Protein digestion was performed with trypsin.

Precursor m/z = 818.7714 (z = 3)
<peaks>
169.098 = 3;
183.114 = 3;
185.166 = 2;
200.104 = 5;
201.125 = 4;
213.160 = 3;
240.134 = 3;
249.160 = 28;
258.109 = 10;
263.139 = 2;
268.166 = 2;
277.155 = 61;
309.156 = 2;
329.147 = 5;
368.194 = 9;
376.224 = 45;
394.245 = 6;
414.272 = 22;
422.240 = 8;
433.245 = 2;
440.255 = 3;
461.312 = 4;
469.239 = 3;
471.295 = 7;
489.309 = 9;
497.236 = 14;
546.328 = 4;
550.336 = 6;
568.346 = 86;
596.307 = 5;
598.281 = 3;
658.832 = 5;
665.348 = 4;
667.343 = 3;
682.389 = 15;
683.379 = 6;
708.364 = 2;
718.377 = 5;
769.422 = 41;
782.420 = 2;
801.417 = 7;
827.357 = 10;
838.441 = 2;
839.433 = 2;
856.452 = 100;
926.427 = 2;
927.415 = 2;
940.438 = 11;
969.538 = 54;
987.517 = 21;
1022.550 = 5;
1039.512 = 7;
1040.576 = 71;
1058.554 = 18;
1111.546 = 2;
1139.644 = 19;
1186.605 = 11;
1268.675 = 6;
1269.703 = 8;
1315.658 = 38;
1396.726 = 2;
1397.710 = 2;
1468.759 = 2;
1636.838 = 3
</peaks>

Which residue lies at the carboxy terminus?
K = lysine.

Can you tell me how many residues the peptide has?
It has 25 residues.

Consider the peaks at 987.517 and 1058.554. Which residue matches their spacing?
The gap amounts to 71.037; the matching residue is alanine (A) at residue mass 71.037.

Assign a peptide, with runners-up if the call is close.
1) IYVLGGDTPAAQEVALSSNPGPGLK | 99%

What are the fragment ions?
414.272 -> y4, 471.295 -> y5, 568.346 -> y6, 682.389 -> y7, 769.422 -> y8, 856.452 -> y9, 969.538 -> y10, 1040.576 -> y11, 1139.644 -> y12, 277.155 -> b2, 376.224 -> b3, 489.309 -> b4, 546.328 -> b5, 718.377 -> b7, 987.517 -> b10, 1058.554 -> b11, 1186.605 -> b12, 1315.658 -> b13, 838.441 -> y9-H2O, 839.433 -> y9-NH3, 801.417 -> b8-H2O, 249.160 -> a2, 461.312 -> a4, 169.098 -> int PA, 183.114 -> int LS-H2O, 185.166 -> int VL-CO, 200.104 -> int AQ, 201.125 -> int LS, 213.160 -> int VL, 240.134 -> int PAA, 258.109 -> int QE, 263.139 -> int YV, 268.166 -> int PGL, 309.156 -> int PGPG, 329.147 -> int AQE, 368.194 -> int PAAQ, 422.240 -> int PGPGL, 433.245 -> int YVLG, 497.236 -> int PAAQE, 596.307 -> int PAAQEV

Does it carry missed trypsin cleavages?
No.

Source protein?
4-coumarate-CoA ligase (SMACR_06545, A0A8S8ZSF7), residues 144 to 168.

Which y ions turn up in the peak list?
y4, y5, y6, y7, y8, y9, y10, y11 and y12.